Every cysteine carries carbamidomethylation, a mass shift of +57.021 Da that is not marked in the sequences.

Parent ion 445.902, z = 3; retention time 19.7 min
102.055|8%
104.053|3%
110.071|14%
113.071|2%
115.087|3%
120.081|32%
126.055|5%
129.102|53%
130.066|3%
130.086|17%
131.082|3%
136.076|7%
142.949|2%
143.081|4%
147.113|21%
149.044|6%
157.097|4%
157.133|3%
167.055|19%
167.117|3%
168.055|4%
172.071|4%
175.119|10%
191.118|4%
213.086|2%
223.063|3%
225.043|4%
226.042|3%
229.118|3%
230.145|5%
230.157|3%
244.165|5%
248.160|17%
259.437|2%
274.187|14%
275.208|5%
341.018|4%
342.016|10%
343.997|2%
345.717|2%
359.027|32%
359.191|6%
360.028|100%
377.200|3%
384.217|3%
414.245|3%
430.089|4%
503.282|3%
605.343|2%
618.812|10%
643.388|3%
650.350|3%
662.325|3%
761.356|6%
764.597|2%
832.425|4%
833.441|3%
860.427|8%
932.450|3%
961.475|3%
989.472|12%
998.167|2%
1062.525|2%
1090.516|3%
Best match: VGYREGPTVETK
Posterior probability: 99%
Calculated mass: 1334.6830 Da
Intensity explained: 29%
Protein: Uncharacterized protein KIAA1143 (KIAA1143, Q96AT1)
Species: Homo sapiens
Precursor neutral mass: 1334.684 Da
Order not fixed by the main ion series: Y3-G6, P7-T8
What each peak is:
immonium E	102.055
a2+	129.102
y1-NH3+	130.086
immonium Y	136.076
y1+	147.113
b2+	157.097
y2+	248.160
y3-H2O+	359.191
y3+	377.200
y11++	618.812
b6+	662.325
a8+	832.425
b8+	860.427

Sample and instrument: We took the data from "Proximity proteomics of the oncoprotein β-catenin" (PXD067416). Taxon: Homo sapiens. enzyme=trypsin. MS instrument: LTQ Orbitrap Velos | fragmentation: HCD.